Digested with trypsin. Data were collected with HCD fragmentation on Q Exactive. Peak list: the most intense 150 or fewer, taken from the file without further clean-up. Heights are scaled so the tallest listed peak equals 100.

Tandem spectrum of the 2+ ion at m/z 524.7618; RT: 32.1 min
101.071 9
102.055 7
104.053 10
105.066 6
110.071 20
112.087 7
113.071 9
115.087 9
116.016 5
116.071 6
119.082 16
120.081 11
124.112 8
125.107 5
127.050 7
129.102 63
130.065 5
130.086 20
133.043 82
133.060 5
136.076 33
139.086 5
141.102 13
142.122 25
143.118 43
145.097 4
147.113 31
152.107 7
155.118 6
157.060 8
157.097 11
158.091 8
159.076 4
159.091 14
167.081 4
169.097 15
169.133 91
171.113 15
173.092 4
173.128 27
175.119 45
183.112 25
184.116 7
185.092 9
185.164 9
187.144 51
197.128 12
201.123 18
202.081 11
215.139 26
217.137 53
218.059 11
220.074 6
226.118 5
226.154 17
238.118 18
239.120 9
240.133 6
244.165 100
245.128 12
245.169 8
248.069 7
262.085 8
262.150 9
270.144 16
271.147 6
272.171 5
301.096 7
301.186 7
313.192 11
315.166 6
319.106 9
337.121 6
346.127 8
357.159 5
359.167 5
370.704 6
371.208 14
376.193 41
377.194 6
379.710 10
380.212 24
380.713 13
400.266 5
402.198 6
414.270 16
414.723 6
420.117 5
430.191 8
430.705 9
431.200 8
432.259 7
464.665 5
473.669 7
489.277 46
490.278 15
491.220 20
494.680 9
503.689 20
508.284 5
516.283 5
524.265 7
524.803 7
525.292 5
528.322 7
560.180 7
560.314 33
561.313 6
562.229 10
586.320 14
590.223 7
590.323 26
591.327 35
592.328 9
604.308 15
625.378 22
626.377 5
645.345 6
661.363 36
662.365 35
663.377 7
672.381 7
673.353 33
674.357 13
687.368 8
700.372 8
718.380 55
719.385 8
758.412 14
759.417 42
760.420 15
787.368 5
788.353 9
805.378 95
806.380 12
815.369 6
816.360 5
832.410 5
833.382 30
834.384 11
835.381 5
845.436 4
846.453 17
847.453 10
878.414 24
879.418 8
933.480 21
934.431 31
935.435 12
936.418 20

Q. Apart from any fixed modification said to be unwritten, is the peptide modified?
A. Yes. Mods: carbamidomethylation on C3.

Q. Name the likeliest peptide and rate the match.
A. GLC(+57.02)GTAGGISR
How sure: very strong
Lower-ranked matches: none

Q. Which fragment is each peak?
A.
133.043 immonium C(cam)
718.380 y8
489.277 y5
175.119 y1
143.118 a2
661.363 y7
560.314 y6
878.414 y9
171.113 b2
490.278 y5 iso1
262.150 y2
430.705 y9-H2O²⁺
719.385 y8 iso1
431.200 y9-NH3²⁺
700.372 y8-H2O
158.091 y1-NH3
879.418 y9 iso1
112.087 immonium R-NH3
432.259 y4
561.313 y6 iso1
787.368 b9

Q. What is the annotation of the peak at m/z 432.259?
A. m/z 432.259: y4, the last 4 residues (GISR), charge 1+.

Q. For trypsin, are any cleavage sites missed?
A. No missed cleavages.

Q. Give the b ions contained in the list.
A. b2 and b9.

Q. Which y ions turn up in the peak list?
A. y1, y2, y4, y5, y6, y7, y8 and y9.